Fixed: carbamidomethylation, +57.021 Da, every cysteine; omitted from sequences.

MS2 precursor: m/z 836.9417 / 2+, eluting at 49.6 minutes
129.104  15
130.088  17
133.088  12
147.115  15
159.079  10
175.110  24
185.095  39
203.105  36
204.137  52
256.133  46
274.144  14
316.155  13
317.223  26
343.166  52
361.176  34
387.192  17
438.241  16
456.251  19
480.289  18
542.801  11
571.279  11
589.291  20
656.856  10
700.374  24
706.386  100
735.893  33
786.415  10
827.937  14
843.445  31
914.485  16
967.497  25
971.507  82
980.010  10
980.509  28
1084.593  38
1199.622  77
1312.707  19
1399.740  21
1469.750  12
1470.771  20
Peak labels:
y_1-H2O	129.104
y_1-NH3	130.088
y_1	147.115
internal AS	159.079
a_2	175.110
b_2-H2O	185.095
b_2	203.105
y_2	204.137
b_3-H2O	256.133
b_3	274.144
internal SID	316.155
y_3	317.223
b_4-H2O	343.166
b_4	361.176
internal ASID	387.192
b_5-H2O	456.251
y_4	480.289
y_10²⁺	542.801
b_6-H2O	571.279
b_6	589.291
y_12²⁺	656.856
y_13²⁺	700.374
y_6	706.386
y_14²⁺	735.893
y_15²⁺	786.415
precursor-H2O²⁺	827.937
y_7	843.445
y_8	914.485
b_10	967.497
y_9	971.507
y_10	1084.593
y_11	1199.622
y_12	1312.707
y_13	1399.740
b_14	1469.750
y_14	1470.771
Best hit: TTASIDLGAHPEYLGK
Est. probability: 99%
Other candidates: none close
Precursor mass error: +13.2 ppm; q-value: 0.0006; Precursor neutral mass: 1671.869 Da

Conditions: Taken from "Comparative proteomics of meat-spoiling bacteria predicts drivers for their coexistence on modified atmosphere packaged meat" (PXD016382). Experimental condition: material: bacterial cells; medium: meat simulation medium; time: exponential growth phase. The digesting enzyme was trypsin. Spectra were recorded on Q Exactive HF-X using HCD fragmentation.